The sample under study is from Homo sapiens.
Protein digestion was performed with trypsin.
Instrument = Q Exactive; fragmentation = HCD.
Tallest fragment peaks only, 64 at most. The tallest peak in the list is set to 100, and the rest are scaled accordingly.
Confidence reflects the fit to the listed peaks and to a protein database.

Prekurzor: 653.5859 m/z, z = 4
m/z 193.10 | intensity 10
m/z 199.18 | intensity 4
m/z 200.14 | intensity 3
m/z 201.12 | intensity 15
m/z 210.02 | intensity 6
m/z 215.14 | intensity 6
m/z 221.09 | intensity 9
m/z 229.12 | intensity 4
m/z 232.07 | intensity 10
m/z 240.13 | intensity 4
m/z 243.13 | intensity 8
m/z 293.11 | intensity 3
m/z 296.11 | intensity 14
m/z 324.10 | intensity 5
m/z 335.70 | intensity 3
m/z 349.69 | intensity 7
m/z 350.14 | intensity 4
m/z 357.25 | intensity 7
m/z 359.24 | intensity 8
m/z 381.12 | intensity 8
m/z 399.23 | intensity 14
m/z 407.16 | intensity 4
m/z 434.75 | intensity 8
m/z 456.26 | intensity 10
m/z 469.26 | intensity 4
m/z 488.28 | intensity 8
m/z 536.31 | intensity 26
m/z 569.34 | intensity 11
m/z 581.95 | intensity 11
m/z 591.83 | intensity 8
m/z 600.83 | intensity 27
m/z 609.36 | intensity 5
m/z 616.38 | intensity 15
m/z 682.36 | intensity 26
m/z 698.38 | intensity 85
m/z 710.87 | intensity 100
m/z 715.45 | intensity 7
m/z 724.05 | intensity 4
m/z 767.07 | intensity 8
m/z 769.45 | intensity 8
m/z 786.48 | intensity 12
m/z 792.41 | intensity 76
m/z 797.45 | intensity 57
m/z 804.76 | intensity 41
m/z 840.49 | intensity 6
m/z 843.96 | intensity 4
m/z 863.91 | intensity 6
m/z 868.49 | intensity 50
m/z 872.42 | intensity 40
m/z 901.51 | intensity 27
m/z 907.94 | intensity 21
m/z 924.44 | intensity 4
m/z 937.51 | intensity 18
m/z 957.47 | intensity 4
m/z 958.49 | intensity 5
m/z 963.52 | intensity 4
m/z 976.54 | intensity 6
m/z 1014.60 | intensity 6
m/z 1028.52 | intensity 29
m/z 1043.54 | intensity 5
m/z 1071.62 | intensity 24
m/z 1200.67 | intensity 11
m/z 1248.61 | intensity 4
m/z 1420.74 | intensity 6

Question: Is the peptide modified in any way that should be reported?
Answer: Yes - carbamidomethylation on C9.

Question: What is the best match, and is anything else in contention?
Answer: IRADIEVAC(cam)YGYEGIDAVKEALR (prob. 0.99)

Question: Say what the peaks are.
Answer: y3 +ALR at 359.24 | y4 +E at 488.28 | y5 +K at 616.38 | y6 +V at 715.45 | y7 +A at 786.48 | y8 +D at 901.51 | y9 +I at 1014.60 | y10 +G at 1071.62 | y10++ at 536.31 | y11 +E at 1200.67 | y11++ at 600.83 | y12++ +Y at 682.36 | y13 +G at 1420.74 | y13++ at 710.87 | y14++ +Y at 792.41 | y15++ +C(cam) at 872.42 | y15+++ at 581.95 | y16++ +A at 907.94 | y17++ +V at 957.47 | b4 at 456.26 | b5 +I at 569.34 | b6 +E at 698.38 | b6++ at 349.69 | b7 +V at 797.45 | b7++ at 399.23 | b8 +A at 868.49 | b8++ at 434.75 | b9 +C(cam) at 1028.52 | b11 +YG at 1248.61 | y7-NH3 at 769.45 | y11-H2O++ at 591.83 | y15-NH3++ at 863.91 | a8 at 840.49 | int. YG-CO at 193.10 | int. DI-CO at 201.12 | int. IE-CO at 215.14 | int. YG at 221.09 | int. DI at 229.12 | int. AC(cam) at 232.07 | int. IE at 243.13 | int. YE at 293.11 | int. C(cam)Y-CO at 296.11 | int. C(cam)Y at 324.10 | int. GYE at 350.14 | int. C(cam)YG at 381.12 | int. GYEG at 407.16

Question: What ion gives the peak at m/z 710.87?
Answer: m/z 710.87 is identified as y13++, representing the last 13 residues (GYEGIDAVKEALR), charge 2+.

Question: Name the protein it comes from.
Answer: Eukaryotic translation initiation factor 2 subunit 1 (EIF2S1, P05198), residues 191 to 213.

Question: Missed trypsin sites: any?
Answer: Number missed: 2, directly after R2 and K19.